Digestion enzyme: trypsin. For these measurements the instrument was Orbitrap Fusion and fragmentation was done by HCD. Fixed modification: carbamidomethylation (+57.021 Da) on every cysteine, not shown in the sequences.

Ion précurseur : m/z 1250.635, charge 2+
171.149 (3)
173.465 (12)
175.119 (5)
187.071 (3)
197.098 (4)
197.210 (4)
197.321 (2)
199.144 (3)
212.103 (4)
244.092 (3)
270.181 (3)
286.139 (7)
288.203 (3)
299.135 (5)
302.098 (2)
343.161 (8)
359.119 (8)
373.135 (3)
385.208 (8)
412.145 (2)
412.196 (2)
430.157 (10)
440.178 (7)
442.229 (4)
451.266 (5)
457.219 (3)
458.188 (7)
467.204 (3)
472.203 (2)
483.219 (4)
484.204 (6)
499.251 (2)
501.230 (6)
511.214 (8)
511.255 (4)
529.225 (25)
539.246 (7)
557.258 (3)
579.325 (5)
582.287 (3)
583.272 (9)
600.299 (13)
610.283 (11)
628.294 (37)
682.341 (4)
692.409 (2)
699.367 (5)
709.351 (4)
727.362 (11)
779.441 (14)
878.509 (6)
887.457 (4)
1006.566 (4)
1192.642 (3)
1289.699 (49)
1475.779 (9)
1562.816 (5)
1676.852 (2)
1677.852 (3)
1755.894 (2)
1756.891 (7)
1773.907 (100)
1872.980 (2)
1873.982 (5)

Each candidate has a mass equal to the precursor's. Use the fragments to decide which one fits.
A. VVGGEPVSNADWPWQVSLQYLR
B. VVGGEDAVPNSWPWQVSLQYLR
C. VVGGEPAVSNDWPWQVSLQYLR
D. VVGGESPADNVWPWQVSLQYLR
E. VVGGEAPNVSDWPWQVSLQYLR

Answer: B

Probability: 0.99
Peaks accounted for:
| m/z | ion |
|---|---|
| 175.119 | y1 |
| 288.203 | y2 |
| 451.266 | y3 |
| 579.325 | y4 |
| 692.409 | y5 |
| 779.441 | y6 |
| 878.509 | y7 |
| 1006.566 | y8 |
| 1192.642 | y9 |
| 1289.699 | y10 |
| 1475.779 | y11 |
| 1562.816 | y12 |
| 1676.852 | y13 |
| 1773.907 | y14 |
| 887.457 | y14 2+ |
| 1872.980 | y15 |
| 199.144 | b2 |
| 442.229 | b5 |
| 557.258 | b6 |
| 628.294 | b7 |
| 727.362 | b8 |
| 1755.894 | y14-H2O |
| 1756.891 | y14-NH3 |
| 539.246 | b6-H2O |
| 610.283 | b7-H2O |
| 709.351 | b8-H2O |
| 171.149 | a2 |
| 600.299 | a7 |
| 699.367 | a8 |
| 187.071 | int(GE) |
| 212.103 | int(PN) |
| 244.092 | int(GGE) |
| 286.139 | int(DAV) |
| 299.135 | int(PNS) |
| 302.098 | int(GED) |
| 343.161 | int(VGGE) |
| 359.119 | int(GGED) |
| 373.135 | int(GEDA) |
| 412.196 | int(PWQ) |
| 1677.852 | y13 13C |
| 1873.982 | y15 13C |